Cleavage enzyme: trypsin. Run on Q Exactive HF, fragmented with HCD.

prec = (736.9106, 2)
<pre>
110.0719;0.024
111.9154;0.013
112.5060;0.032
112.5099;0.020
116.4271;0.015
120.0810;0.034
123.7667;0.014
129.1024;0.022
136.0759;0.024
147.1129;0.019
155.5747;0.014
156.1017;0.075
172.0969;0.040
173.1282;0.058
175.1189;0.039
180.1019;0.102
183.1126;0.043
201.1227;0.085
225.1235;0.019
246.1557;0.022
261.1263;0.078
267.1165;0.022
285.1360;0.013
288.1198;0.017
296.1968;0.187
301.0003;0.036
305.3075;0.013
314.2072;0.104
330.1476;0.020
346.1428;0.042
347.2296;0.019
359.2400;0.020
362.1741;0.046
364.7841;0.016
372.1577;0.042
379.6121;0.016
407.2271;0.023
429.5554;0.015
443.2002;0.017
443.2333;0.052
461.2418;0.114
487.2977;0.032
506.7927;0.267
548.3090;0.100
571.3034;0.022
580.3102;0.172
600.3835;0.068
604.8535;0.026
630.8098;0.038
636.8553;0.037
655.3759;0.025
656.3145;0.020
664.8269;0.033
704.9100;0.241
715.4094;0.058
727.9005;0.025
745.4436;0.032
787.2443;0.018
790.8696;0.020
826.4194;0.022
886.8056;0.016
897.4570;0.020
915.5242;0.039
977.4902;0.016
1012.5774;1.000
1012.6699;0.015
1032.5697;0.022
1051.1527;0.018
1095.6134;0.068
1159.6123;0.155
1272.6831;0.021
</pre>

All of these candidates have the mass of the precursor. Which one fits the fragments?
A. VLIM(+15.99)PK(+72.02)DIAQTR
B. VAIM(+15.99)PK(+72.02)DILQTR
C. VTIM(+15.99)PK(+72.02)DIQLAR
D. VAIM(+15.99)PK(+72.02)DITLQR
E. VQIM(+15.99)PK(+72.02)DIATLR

Candidate C, VTIM(+15.99)PK(+72.02)DIQLAR.

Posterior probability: 90%
Ion assignments: 173.1282 is a2; 175.1189 is y1; 183.1126 is b2-H2O; 201.1227 is b2; 246.1557 is y2; 261.1263 is IM(+15.99) internal; 296.1968 is b3-H2O; 314.2072 is b3; 359.2400 is y3; 362.1741 is TIM(+15.99) internal; 443.2333 is b4-H2O; 461.2418 is b4; 487.2977 is y4; 506.7927 is y8 2+; 548.3090 is y9-CH4SO 2+; 571.3034 is y9-H2O 2+; 580.3102 is y9 2+; 600.3835 is y5; 604.8535 is y10-CH4SO 2+; 636.8553 is y10 2+; 704.9100 is precursor-CH4SO 2+; 715.4094 is y6; 727.9005 is precursor-H2O 2+; 915.5242 is y7; 1012.5774 is y8; 1095.6134 is y9-CH4SO; 1159.6123 is y9